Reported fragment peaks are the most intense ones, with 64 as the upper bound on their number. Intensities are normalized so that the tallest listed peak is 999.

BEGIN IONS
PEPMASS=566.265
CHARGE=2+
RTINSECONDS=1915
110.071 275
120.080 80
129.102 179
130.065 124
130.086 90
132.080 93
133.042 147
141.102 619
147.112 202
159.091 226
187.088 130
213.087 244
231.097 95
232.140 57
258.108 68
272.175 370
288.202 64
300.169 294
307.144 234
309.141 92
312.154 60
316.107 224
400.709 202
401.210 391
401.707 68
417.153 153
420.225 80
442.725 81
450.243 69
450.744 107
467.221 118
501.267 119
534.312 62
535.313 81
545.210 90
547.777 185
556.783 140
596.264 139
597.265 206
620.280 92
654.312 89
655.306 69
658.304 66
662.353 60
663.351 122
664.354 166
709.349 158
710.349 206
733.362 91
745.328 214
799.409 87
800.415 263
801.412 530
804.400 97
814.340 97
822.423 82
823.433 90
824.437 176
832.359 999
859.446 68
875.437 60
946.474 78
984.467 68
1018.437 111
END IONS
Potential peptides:
1. LWSSLQTHC[Carbamidomethyl] | 99%
Elemental formula: C49H74N14O15S | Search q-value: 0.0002 | Observed mass: 1130.515 Da | Order not shown by the fragments: S4-L5, H8-C9
Fragment annotation:
110.07 → immonium H
133.04 → immonium C(cam)
159.09 → immonium W
272.18 → a2
300.17 → b2
316.11 → y2
417.15 → y3
545.21 → y4
745.33 → y6
814.34 → y7-H2O
832.36 → y7
1018.44 → y8

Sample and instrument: Organism of origin: Homo sapiens. Experimental condition: material: colon biopsy tissue; clinical group: severe ulcerative colitis; treatment: none (no infliximab history). Proteolysis: trypsin. Spectra from Orbitrap Exploris 480, fragmentation method HCD.